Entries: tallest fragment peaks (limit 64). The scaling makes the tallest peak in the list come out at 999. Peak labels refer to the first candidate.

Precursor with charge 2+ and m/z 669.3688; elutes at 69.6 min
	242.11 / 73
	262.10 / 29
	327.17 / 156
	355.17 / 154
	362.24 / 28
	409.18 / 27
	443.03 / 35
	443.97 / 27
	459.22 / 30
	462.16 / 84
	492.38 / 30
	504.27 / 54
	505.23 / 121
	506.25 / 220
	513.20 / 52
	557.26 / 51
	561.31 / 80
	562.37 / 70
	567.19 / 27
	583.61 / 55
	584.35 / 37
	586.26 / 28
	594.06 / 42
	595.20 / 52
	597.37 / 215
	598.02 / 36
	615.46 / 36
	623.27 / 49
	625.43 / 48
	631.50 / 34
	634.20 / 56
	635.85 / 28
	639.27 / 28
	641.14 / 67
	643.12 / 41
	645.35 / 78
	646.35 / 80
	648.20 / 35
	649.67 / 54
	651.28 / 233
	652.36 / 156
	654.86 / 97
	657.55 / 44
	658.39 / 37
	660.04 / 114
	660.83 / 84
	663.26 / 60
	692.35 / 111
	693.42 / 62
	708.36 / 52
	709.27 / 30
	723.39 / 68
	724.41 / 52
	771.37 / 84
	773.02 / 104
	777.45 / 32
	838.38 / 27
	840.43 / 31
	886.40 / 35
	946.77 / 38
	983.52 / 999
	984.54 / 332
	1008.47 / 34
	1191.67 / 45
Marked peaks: 561.31 [y(5)+] | 771.37 [y(7)+] | 886.40 [y(8)+] | 983.52 [y(9)+] | 492.38 [y(9)++] | 597.37 [y(11)++] | 242.11 [b(3)+] | 355.17 [b(4)+] | 567.19 [b(6)+] | 777.45 [b(8)+] | 1191.67 [b(12)+] | 646.35 [b(7)-H2O+] | 327.17 [a(4)+] | 984.54 [y(9)+ iso1]
Best candidate: SGPLPDPIETAIK - secure, 99%
Molecular formula: C60H100N14O20 | Theoretical neutral mass: 1336.7238 Da | Mass error: -0.6 ppm | Intensity explained: 43% | Backbone bonds with an ion: 7 of 12 | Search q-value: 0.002 | Source protein: Aconitate hydratase A (acnA, P25516) | Position in protein: 508-520 | Precursor neutral mass: 1336.723 Da | Specificity: one end was not made by the enzyme | Order not shown by the fragments: S1-G2, P7-I8, E9-I12

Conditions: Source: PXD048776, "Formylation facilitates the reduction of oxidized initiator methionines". The sample originates from Escherichia coli. Sample conditions: method: C18 nanoLC, Orbitrap Fusion Lumos, positive mode, DDA CID. Digestion enzyme: trypsin. Dissociation method: CID. MS2 resolution: low (0.5 m/z tolerance).